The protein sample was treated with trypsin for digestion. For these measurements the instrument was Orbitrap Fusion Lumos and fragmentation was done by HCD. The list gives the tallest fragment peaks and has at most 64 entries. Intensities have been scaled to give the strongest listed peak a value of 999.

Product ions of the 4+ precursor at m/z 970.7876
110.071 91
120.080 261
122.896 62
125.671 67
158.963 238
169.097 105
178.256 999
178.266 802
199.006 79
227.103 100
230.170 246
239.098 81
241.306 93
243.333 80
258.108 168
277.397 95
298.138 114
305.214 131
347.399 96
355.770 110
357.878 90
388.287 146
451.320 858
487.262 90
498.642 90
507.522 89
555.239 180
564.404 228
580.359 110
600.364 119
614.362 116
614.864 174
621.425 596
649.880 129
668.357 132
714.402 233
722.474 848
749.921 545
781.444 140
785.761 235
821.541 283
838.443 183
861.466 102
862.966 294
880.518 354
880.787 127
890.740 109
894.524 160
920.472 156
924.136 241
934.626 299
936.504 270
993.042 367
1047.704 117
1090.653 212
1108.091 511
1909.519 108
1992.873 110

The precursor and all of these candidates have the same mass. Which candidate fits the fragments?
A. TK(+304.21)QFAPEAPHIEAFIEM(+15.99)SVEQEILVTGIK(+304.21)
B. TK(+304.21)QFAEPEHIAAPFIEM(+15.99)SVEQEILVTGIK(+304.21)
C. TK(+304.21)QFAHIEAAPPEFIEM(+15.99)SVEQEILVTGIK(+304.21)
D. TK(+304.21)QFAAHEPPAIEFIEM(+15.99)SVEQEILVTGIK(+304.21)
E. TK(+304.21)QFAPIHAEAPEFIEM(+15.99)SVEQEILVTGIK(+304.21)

Answer: E (TK(+304.21)QFAPIHAEAPEFIEM(+15.99)SVEQEILVTGIK(+304.21)).

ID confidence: high, 99%
Marked peaks: 110.071 is imm(H), 120.080 is imm(F), 169.097 is int(AP), 227.103 is int(PE), 258.108 is int(EQ), 298.138 is int(EAP), 305.214 is cleaved tag, 451.320 is y1, 564.404 is y2, 614.362 is b8^2+, 614.864 is b8^2+ isotope, 621.425 is y3, 649.880 is b9^2+, 714.402 is b10^2+, 722.474 is y4, 749.921 is b11^2+, 821.541 is y5, 862.966 is b13^2+, 880.518 is b5, 934.626 is y6, 936.504 is b14^2+, 993.042 is b15^2+, 1047.704 is y7, 1090.653 is b7